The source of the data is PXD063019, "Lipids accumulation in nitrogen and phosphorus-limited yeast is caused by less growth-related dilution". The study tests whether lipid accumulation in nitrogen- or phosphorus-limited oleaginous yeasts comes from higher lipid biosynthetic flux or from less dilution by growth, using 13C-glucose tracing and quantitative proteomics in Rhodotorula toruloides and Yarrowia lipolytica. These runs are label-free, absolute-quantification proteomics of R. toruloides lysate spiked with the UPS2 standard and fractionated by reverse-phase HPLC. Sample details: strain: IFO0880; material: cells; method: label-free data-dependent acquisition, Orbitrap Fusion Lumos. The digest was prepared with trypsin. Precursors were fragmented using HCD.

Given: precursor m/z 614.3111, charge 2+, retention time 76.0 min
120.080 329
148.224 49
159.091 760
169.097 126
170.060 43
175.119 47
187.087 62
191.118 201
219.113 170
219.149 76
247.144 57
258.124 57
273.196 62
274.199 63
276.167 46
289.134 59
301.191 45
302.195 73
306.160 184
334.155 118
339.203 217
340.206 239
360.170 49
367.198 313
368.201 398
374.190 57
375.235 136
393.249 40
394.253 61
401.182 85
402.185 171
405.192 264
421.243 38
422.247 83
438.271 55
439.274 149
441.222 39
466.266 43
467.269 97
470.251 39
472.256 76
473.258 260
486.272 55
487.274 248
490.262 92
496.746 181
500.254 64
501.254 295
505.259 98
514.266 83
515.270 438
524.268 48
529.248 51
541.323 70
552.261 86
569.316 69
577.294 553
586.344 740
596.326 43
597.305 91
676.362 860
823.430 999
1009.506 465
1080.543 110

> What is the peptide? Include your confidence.
FAWFVSDVTR (0.99)

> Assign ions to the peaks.
y7 (823.43); y6 (676.36); imm W (159.09); y5 (577.29); y8 (1009.51); imm F (120.08); b3 (405.19); a2 (191.12); internal-WF-CO (306.16); y8-NH3++ (496.75); b2 (219.11); y3 (375.24); internal-WF (334.16); y9 (1080.54); y8++ (505.26); y4 (490.26); b4 (552.26); internal-FV-CO (219.15); y4-H2O (472.26); internal-AW (258.12); internal-FV (247.14); a4 (524.27); y1 (175.12); y2 (276.17)

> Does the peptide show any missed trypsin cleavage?
Count: 0.